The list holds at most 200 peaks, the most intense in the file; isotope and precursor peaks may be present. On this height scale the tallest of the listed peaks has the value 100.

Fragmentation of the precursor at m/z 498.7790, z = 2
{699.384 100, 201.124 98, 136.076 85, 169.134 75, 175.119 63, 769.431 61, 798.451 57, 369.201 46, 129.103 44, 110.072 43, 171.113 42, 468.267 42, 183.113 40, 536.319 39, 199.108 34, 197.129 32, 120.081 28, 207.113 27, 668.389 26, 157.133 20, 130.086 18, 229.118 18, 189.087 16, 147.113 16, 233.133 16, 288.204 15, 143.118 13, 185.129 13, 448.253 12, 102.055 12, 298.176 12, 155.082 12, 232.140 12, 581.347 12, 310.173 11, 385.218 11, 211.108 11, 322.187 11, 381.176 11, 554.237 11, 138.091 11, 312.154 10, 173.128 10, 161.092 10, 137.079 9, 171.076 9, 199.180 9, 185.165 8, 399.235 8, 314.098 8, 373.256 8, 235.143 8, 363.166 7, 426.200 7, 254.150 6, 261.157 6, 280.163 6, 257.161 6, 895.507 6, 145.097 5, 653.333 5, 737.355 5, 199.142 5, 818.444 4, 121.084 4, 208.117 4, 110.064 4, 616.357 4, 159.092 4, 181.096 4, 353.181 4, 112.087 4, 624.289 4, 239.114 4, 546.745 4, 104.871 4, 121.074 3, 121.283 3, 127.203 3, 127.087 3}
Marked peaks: 175.119 (y1) | 373.256 (y3) | 536.319 (y4) | 699.384 (y5) | 798.451 (y6) | 895.507 (y7) | 448.253 (y7^2+) | 199.108 (b2) | 298.176 (b3) | 257.161 (y2-17) | 181.096 (b2-18) | 280.163 (b3-18) | 171.113 (a2) | 426.200 (int(VYY)) | 112.087 (imm. R-17) | 136.076 (imm. Y) | 137.079 (imm. Y isotope)
ID: TPVYYVVR
Reliability: confident, 99%
Runners-up: none
Modified residues: none
Formula: C48H73N11O12
Monoisotopic mass: 995.5440 Da
Error: -0.6 ppm
Cleavages seen: 6 of 7
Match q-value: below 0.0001
Residues whose order the peaks leave open: none

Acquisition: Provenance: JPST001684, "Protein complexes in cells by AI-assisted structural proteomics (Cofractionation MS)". Organism of origin: Bacillus subtilis subsp. subtilis str. 168. The sample: strain: 168. Digestion enzyme: trypsin. Measured on Q Exactive.